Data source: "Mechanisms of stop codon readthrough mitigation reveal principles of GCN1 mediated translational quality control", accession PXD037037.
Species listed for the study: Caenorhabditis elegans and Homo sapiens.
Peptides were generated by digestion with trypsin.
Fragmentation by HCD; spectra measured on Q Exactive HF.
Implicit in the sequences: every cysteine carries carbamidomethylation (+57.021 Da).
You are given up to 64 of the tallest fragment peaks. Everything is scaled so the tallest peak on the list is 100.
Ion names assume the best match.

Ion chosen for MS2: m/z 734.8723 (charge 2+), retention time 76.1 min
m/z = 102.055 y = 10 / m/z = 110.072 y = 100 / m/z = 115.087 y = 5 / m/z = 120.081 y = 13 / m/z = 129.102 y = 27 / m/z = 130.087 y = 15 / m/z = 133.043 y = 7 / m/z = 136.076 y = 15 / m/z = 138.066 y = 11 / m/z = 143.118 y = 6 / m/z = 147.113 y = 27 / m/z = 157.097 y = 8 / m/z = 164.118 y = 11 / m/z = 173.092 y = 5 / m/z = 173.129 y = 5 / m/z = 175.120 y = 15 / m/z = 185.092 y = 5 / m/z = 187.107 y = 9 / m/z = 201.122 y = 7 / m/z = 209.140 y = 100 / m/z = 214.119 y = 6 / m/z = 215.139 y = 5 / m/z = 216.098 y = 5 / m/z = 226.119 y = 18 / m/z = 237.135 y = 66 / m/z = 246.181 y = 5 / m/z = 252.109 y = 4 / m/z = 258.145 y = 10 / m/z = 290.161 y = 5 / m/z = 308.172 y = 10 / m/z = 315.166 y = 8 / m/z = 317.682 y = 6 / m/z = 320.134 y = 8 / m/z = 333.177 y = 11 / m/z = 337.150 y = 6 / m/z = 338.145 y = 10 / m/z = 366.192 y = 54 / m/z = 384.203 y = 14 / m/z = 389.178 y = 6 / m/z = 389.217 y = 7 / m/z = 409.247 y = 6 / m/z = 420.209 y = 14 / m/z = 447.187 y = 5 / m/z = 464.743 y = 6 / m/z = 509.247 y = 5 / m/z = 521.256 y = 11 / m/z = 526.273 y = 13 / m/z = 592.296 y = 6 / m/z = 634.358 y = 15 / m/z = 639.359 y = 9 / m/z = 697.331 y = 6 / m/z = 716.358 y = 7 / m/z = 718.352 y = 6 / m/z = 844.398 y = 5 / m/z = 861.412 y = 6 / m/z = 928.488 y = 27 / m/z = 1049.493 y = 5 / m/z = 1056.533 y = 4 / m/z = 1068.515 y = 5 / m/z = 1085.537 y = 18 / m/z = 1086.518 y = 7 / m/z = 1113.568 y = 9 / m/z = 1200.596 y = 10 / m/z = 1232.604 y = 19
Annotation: 147.113 -> y1 +K | 389.217 -> y3 +NQ | 526.273 -> y4 +H | 639.359 -> y5 +L | 1085.537 -> y9 | 1232.604 -> y10 +F | 237.135 -> b2 +HV | 384.203 -> b3 +F | 129.102 -> y1-H2O | 130.087 -> y1-NH3 | 258.145 -> y2-NH3 | 509.247 -> y4-NH3 | 1068.515 -> y9-NH3 | 366.192 -> b3-H2O | 209.140 -> a2 | 185.092 -> PS internal | 252.109 -> HN internal | 447.187 -> PSFD internal | 697.331 -> PSFDLH internal | 110.072 -> imm. H | 120.081 -> imm. F
Peptide: HVFPSFDLHNQK
Match confidence: 0.99
Formula: C68H97N19O18
Monoisotopic mass: 1467.7259 Da
Mass error: +2.8 ppm
Bonds covered: 6 of 11
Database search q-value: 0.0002
Protein's organism: Caenorhabditis elegans
Another precursor seems to contribute: GVLSGGAPLNAETQR (2+, m/z 735.39): 157.097 -> b2 | 175.120 -> y1 | 718.352 -> y6 | 928.488 -> y8 | 1113.568 -> y11 | 1200.596 -> y12